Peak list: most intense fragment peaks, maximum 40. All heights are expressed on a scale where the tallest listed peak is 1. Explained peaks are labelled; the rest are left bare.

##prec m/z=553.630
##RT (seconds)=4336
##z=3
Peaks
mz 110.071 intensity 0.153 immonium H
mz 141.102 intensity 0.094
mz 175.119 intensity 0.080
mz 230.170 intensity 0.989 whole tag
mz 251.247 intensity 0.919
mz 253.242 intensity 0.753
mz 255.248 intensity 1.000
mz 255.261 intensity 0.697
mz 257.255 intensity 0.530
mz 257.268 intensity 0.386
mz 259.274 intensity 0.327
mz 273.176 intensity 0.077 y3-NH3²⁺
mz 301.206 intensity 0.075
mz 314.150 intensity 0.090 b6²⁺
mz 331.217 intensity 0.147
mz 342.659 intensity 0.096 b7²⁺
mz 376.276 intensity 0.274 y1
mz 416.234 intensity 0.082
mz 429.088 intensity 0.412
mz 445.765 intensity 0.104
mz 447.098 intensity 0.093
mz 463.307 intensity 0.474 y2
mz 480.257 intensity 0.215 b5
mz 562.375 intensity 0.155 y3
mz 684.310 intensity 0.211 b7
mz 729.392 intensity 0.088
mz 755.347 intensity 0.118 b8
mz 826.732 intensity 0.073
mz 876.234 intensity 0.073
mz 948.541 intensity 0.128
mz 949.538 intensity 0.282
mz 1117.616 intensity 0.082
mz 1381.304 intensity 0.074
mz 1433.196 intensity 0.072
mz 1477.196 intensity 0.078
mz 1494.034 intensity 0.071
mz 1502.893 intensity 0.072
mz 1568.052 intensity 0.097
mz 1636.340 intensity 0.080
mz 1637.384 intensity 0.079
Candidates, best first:
1) HGATIM(ox)GAVGDAVSK(tmt)	secure
Mods: oxidation on M6 and a TMT 6/10/11-plex tag on K15
Molecular formula: C67[13C]4H120N19[15N]O23S
Calculated mass: 1657.8660 Da
Bond coverage: 7 of 14
Protein match: Hemoglobin subunit alpha-A (A0A3Q2D3G2)
Position in protein: 60-74
Measured neutral mass: 1657.868 Da
Order taken from the database: H1-I5, V9-A12

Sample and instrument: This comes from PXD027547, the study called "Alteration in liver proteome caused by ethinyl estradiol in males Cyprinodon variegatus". The sample was prepared from Cyprinodon variegatus. Conditions of this sample: run type: fraction series; material: liver; sex: male; TMT mix: 5 ethinyl estradiol 100 ng/L pools and 5 solvent control (DMSO) pools; time: 7 days exposure. Peptides were generated by digestion with trypsin. Instrument: LTQ Orbitrap Elite.